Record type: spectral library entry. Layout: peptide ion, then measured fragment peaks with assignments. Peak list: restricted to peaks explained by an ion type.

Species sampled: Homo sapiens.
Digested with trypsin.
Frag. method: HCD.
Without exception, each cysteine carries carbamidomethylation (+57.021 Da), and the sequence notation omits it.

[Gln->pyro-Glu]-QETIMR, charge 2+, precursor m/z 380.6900
m/z 158.095: 4 = y1-NH3
m/z 175.122: 31 = y1
m/z 187.147: 16 = internal-TI-CO
m/z 197.131: 1 = internal-TI-H2O
m/z 213.090: 7 = a2
m/z 215.142: 3 = internal-TI
m/z 223.074: 3 = b2-H2O
m/z 241.085: 9 = b2
m/z 289.137: 10 = y2-NH3
m/z 306.164: 100 = y2
m/z 314.139: 2 = a3
m/z 324.123: 4 = b3-H2O
m/z 342.134: 7 = b3
m/z 419.249: 24 = y3
m/z 437.209: 2 = b4-H2O
m/z 502.285: 1 = y4-H2O
m/z 520.299: 24 = y4
m/z 631.334: 1 = y5-H2O
Confidence: good, 95%

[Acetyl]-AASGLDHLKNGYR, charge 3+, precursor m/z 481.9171
m/z 110.072: 27 = imm. H
m/z 114.055: 31 = b1
m/z 131.082: 13 = internal-AS-CO
m/z 136.076: 48 = imm. Y
m/z 159.077: 17 = internal-AS
m/z 175.119: 42 = y1
m/z 185.092: 37 = b2
m/z 395.203: 11 = y3
m/z 444.246: 44 = y7(2+)
m/z 501.760: 23 = y8(2+)
m/z 509.248: 20 = y4
m/z 586.813: 68 = y10(2+)
m/z 621.326: 13 = y11-H2O(2+)
m/z 630.329: 100 = y11(2+)
m/z 635.319: 12 = b12(2+)
m/z 637.342: 32 = y5
m/z 656.844: 21 = y12-H2O(2+)
m/z 665.849: 55 = y12(2+)
m/z 750.425: 23 = y6
m/z 887.485: 14 = y7
Confidence: firm, 99%